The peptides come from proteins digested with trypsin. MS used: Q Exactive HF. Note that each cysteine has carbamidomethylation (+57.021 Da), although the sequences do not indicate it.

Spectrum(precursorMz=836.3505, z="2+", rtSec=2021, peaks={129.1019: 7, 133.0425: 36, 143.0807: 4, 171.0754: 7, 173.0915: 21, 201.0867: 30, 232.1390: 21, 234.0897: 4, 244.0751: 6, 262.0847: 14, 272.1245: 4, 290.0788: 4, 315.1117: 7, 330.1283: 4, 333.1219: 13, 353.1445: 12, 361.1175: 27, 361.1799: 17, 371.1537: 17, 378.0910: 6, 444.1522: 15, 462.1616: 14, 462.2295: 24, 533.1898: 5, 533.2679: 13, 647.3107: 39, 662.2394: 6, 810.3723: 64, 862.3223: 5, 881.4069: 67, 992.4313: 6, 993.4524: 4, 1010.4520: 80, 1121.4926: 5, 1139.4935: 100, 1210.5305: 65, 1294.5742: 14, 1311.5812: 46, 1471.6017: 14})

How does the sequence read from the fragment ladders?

For precursor m/z 836.3505 and charge 2+: neutral mass 1670.686 Da.

y series | from C-terminus | start H2O + H+ (19.018):
y2 232.1390: +213.1212 = possibly G + R, or N + V
y3 361.1799: +129.0409 = E
y4 462.2295: +101.0496 = T
y5 533.2679: +71.0384 = A
y6 647.3107: +114.0428 = N
y7 810.3723: +163.0616 = Y
y8 881.4069: +71.0346 = A
y9 1010.4520: +129.0451 = E
y10 1139.4935: +129.0415 = E
y11 1210.5305: +71.0370 = A
y12 1311.5812: +101.0507 = T
y13 1471.6017: +160.0205 = C(+57.02)
Step from the last y ion to MH+: 200.09 = possibly A + E

b ladder, starting at 1.007 for a proton, read from the N-terminus:
b2 201.0867: +200.0794 = possibly A + E
b3 361.1175: +160.0308 = C(+57.02)
b4 462.1616: +101.0441 = T
b6 662.2394: +200.0778 = possibly A + E
b8 862.3223: +200.0829 = possibly A + E

These singly charged ions give only part of the sequence: {200.0794}CTAEEAYNATE{213.1212}.

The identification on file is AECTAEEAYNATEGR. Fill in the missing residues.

Gap 200.0794 -> AE (200.080)
Gap 213.1212 -> GR (213.123)
Total: 1670.684 Da calculated, 1670.686 Da from the precursor.

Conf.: 99%
Identified fragments:
* 133.0425 = imm. C(cam)
* 173.0915 = a(2)
* 201.0867 = b(2)
* 232.1390 = y(2)
* 234.0897 = internal CT-CO
* 244.0751 = internal CT-H2O
* 262.0847 = internal CT
* 290.0788 = internal EC
* 330.1283 = internal AEE
* 333.1219 = a(3)
* 361.1175 = b(3)
* 361.1799 = y(3)
* 444.1522 = b(4)-H2O
* 462.1616 = b(4)
* 462.2295 = y(4)
* 533.2679 = y(5)
* 647.3107 = y(6)
* 662.2394 = b(6)
* 810.3723 = y(7)
* 862.3223 = b(8)
* 881.4069 = y(8)
* 992.4313 = y(9)-H2O
* 1010.4520 = y(9)
* 1121.4926 = y(10)-H2O
* 1139.4935 = y(10)
* 1210.5305 = y(11)
* 1311.5812 = y(12)
* 1471.6017 = y(13)